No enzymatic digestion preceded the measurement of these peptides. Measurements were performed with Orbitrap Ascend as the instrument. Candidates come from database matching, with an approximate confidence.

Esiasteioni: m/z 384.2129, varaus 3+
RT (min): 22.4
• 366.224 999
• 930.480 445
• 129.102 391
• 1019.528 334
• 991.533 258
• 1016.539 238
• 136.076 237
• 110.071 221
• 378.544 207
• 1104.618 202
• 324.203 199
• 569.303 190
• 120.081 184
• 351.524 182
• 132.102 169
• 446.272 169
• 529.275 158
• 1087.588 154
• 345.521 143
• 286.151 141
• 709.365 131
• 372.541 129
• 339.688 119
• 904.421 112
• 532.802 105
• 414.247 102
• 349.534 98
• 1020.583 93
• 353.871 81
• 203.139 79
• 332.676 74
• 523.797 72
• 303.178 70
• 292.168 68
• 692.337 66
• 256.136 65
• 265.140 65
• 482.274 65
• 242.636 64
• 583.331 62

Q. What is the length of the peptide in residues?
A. A total of 9 residues.

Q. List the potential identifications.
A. REKDYKQAL, probability 0.98

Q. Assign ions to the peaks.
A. 132.102 = y1; 203.139 = y2; 286.151 = b2; 414.247 = b3; 529.275 = b4; 265.140 = b4++; 692.337 = b5; 1019.528 = b8; 256.136 = b4-H2O++; 930.480 = b7-H2O; 991.533 = a8; 136.076 = imm Y